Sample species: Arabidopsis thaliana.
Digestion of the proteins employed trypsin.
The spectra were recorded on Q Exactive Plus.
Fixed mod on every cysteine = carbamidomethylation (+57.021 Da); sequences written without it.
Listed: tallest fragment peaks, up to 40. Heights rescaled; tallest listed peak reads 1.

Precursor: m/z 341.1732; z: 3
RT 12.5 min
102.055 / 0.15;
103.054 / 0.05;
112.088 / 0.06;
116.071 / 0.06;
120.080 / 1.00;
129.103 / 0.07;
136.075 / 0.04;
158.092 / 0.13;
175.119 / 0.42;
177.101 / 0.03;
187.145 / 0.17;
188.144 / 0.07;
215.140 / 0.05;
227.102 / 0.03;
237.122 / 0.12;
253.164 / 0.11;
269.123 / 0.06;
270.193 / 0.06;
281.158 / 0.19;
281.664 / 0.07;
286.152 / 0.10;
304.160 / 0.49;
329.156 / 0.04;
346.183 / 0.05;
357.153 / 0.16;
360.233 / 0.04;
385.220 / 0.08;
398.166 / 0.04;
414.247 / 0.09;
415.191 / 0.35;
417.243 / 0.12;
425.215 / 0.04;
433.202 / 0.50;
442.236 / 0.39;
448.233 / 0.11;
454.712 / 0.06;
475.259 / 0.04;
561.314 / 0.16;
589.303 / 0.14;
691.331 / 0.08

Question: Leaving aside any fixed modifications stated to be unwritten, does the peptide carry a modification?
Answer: Modifications to report: none.

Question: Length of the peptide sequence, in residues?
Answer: 8 residues in total.

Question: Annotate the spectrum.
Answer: immonium E = 102.06, immonium R-NH3 = 112.09, immonium F = 120.08, y(1)-NH3 = 158.09, y(1) = 175.12, b(2)-NH3 = 253.16, b(2) = 270.19, y(2)-H2O = 286.15, y(2) = 304.16, int. RDG = 329.16, b(3) = 385.22, a(4) = 414.25, y(3)-H2O = 415.19, b(4)-NH3 = 425.22, y(3) = 433.20, b(4) = 442.24, y(7)++ = 454.71, a(5) = 561.31, b(5) = 589.30

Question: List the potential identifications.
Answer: IRDGFEER
Estimated confidence: 99%

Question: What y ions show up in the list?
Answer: y1, y2, y3 and y7.

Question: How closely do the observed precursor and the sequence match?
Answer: The calculated value is m/z 341.1736, and the resulting error is -1.1 ppm.